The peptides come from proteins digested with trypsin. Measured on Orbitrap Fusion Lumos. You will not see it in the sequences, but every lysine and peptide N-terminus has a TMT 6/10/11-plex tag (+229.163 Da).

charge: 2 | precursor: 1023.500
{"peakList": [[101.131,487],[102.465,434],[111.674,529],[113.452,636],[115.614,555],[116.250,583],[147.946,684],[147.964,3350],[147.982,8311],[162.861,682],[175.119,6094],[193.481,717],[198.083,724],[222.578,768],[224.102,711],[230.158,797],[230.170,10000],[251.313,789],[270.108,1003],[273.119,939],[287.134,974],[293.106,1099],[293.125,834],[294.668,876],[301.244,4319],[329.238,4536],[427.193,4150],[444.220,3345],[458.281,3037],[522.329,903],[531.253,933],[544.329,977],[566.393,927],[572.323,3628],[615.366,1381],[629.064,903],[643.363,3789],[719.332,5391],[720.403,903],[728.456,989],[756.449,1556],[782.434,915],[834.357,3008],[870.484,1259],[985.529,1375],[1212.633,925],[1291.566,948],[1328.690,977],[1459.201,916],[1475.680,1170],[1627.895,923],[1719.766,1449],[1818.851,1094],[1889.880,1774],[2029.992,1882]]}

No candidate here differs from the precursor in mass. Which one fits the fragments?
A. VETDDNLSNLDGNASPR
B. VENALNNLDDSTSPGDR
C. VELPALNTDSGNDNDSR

Candidate B, VENALNNLDDSTSPGDR.

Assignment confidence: near certain, 99%
Annotation: 175.119 = y1, 444.220 = y4, 531.253 = y5, 719.332 = y7, 834.357 = y8, 329.238 = b1, 458.281 = b2, 572.323 = b3, 643.363 = b4, 756.449 = b5, 870.484 = b6, 1212.633 = b9, 273.119 = y2-NH3, 427.193 = y4-NH3, 301.244 = a1, 544.329 = a3, 615.366 = a4, 270.108 = int(PGD), 230.170 = intact tag